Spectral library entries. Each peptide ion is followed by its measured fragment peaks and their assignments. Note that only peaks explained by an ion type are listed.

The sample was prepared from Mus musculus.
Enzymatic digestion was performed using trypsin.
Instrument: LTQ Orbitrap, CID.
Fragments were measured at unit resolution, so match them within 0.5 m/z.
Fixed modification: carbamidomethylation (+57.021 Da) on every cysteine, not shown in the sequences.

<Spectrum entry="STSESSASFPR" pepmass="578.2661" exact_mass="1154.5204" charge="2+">
<peak_list>
  <p mz="272.24" intensity="24" annotation="y2+"/>
  <p mz="419.33" intensity="20" annotation="y3+"/>
  <p mz="474.32" intensity="10" annotation="b5-H2O+"/>
  <p mz="506.27" intensity="15" annotation="y4+"/>
  <p mz="559.40" intensity="48" annotation="y5-H2O+"/>
  <p mz="569.51" intensity="100" annotation="parent-H2O++"/>
  <p mz="650.35" intensity="7" annotation="b7+"/>
  <p mz="664.42" intensity="14" annotation="y6+"/>
  <p mz="665.49" intensity="6" annotation="y6+ isotope"/>
  <p mz="737.48" intensity="12" annotation="b8+"/>
  <p mz="751.34" intensity="31" annotation="y7+"/>
  <p mz="866.47" intensity="6" annotation="b9-H2O+"/>
  <p mz="884.49" intensity="7" annotation="b9+"/>
  <p mz="967.54" intensity="16" annotation="y9+"/>
</peak_list>
</Spectrum>
Chance of being right: 99%

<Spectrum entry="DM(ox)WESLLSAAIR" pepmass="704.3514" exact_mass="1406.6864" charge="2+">
<peak_list>
  <p mz="430.35" intensity="52" annotation="y4+"/>
  <p mz="517.37" intensity="87" annotation="y5+"/>
  <p mz="630.48" intensity="100" annotation="y6+"/>
  <p mz="743.72" intensity="62" annotation="y7+"/>
  <p mz="830.67" intensity="72" annotation="y8+"/>
  <p mz="891.51" intensity="93" annotation="b7+"/>
  <p mz="959.69" intensity="53" annotation="y9+"/>
  <p mz="978.57" intensity="44" annotation="b8+"/>
  <p mz="1145.80" intensity="57" annotation="y10+"/>
</peak_list>
</Spectrum>
Chance of being right: 99%

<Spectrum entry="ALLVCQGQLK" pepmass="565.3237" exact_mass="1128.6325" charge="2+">
<peak_list>
  <p mz="185.04" intensity="11" annotation="b2+"/>
  <p mz="260.22" intensity="7" annotation="y2+"/>
  <p mz="298.28" intensity="24" annotation="b3+"/>
  <p mz="369.37" intensity="10" annotation="a4+"/>
  <p mz="371.37" intensity="5" annotation="y3-NH3+"/>
  <p mz="397.34" intensity="18" annotation="b4+"/>
  <p mz="445.34" intensity="21" annotation="y4+"/>
  <p mz="446.40" intensity="5" annotation="y4+ isotope"/>
  <p mz="473.49" intensity="100" annotation="y8++"/>
  <p mz="556.59" intensity="45" annotation="parent-H2O++"/>
  <p mz="557.32" intensity="10" annotation="b5+"/>
  <p mz="573.37" intensity="9" annotation="y5+"/>
  <p mz="668.36" intensity="4" annotation="b6-NH3+"/>
  <p mz="685.45" intensity="12" annotation="b6+"/>
  <p mz="733.42" intensity="84" annotation="y6+"/>
  <p mz="734.39" intensity="49" annotation="y6+ isotope"/>
  <p mz="832.54" intensity="51" annotation="y7+"/>
  <p mz="833.50" intensity="32" annotation="y7+ isotope"/>
  <p mz="870.57" intensity="15" annotation="b8+"/>
  <p mz="871.58" intensity="8" annotation="b8+ isotope"/>
  <p mz="945.57" intensity="20" annotation="y8+"/>
  <p mz="946.63" intensity="14" annotation="y8+ isotope"/>
  <p mz="983.47" intensity="18" annotation="b9+"/>
  <p mz="984.64" intensity="6" annotation="b9+ isotope"/>
</peak_list>
</Spectrum>
Chance of being right: 99%

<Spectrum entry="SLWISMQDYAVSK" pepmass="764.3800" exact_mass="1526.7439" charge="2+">
<peak_list>
  <p mz="387.19" intensity="52" annotation="b3+"/>
  <p mz="587.29" intensity="20" annotation="b5+"/>
  <p mz="664.77" intensity="100" annotation="y11++"/>
  <p mz="682.53" intensity="53" annotation="y6+"/>
  <p mz="683.37" intensity="22" annotation="y6+ isotope"/>
  <p mz="718.35" intensity="28" annotation="b6+"/>
  <p mz="810.32" intensity="26" annotation="y7+"/>
  <p mz="961.61" intensity="19" annotation="b8+"/>
  <p mz="1028.56" intensity="68" annotation="y9+"/>
</peak_list>
</Spectrum>
Chance of being right: 99%